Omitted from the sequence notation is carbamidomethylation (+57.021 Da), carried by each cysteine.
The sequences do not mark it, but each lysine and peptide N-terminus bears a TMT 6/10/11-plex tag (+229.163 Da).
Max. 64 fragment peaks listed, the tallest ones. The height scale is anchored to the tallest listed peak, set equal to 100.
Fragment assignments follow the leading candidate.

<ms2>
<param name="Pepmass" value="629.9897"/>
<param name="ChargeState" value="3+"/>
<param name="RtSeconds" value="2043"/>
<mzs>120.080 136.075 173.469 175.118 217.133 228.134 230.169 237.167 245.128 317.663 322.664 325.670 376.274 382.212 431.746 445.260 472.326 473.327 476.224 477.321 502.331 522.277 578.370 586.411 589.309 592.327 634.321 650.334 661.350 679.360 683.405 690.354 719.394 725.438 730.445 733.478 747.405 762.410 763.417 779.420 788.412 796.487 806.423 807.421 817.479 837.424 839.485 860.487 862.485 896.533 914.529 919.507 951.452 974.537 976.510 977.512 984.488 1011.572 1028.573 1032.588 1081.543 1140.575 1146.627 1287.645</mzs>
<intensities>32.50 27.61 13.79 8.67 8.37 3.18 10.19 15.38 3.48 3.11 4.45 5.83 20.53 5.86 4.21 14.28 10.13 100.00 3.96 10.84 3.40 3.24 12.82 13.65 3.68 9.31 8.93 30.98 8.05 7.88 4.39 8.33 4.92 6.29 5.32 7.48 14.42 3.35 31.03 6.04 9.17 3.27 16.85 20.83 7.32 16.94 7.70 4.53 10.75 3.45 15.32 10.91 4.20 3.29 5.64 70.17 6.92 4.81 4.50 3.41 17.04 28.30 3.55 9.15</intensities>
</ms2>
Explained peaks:
- 175.118: y1 +R
- 476.224: y3 +WD
- 589.309: y4 +I
- 690.354: y5 +T
- 837.424: y6 +F
- 984.488: y7 +F
- 1081.543: y8 +P
- 445.260: b2 +TN
- 592.327: b3 +F
- 679.360: b4 +S
- 807.421: b5 +Q
- 661.350: b4-H2O
- 779.420: a5
- 120.080: F immonium
- 230.169: whole tag
Best candidate: TNFSQPFFTIWDR (confident, 99%)
Modifications: only the fixed ones; Molecular formula: C87[13C]4H127N20[15N]O23; Monoisotopic mass: 1886.9518 Da; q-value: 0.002; Protein match: Fatty acid hydroxylase domain-containing protein (CTHT_0070010, G0SHH2); Residues: 319-331; Taxon: Chaetomium thermophilum; Observed mass: 1886.947 Da

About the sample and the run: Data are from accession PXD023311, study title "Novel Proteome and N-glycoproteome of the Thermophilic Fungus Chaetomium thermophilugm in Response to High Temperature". The analysed material came from Thermochaetoides thermophila. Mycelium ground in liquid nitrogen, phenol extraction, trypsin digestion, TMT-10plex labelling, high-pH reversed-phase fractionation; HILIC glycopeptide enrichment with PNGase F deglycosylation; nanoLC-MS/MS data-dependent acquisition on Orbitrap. Recorded for this sample: strain: CGMCC 3.17990; material: mycelium; medium: CCM medium; time: 3 days growth; temperature: 30, 50 and 55 °C mixed in one TMT set; fraction: 8. Proteins were subjected to digestion with trypsin. Note that the data were acquired on Q Exactive Plus with HCD fragmentation.